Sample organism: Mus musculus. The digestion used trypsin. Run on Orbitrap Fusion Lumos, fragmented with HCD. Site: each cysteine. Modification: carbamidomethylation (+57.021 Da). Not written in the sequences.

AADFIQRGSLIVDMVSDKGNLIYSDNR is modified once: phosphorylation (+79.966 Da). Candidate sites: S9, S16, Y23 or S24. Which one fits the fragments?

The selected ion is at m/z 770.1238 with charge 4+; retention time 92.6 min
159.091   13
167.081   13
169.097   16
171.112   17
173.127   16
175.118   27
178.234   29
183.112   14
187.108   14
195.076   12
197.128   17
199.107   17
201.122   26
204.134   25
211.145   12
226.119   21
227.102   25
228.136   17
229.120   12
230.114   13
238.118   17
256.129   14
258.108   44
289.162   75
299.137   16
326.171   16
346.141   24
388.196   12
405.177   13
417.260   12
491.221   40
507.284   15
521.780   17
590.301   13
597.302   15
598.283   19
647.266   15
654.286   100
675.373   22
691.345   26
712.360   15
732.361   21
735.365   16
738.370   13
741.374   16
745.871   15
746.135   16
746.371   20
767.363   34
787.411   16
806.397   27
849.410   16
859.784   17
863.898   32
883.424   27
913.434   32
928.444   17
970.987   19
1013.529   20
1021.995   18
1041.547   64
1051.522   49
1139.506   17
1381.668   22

Result: site S9, AADFIQRGS[Phospho]LIVDMVSDKGNLIYSDNR. The ions y14++ at 806.397, y15++ at 863.898 and y16++ at 913.434 fit S9 and not S16. A fit to y5 at 654.286, y6 at 767.363 and y9 at 1051.522 is obtained with S9 and not with Y23. S9 accounts for y4 at 491.221, y5 at 654.286 and y9 at 1051.522, which S24 cannot do.

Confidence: 99%
Fragment assignments: 169.097 [internal VS-H2O] | 175.118 [y1] | 187.108 [internal VS] | 228.136 [internal NL] | 230.114 [a3] | 258.108 [b3] | 289.162 [y2] | 346.141 [internal VDM] | 405.177 [b4] | 491.221 [y4] | 590.301 [y10++] | 654.286 [y5] | 691.345 [y12++] | 732.361 [y13-NH3++] | 767.363 [y6] | 806.397 [y14++] | 863.898 [y15++] | 883.424 [b16-H2O++] | 913.434 [y16++] | 1041.547 [b10-H3PO4] | 1051.522 [y9] | 1139.506 [b10] | 1381.668 [y12]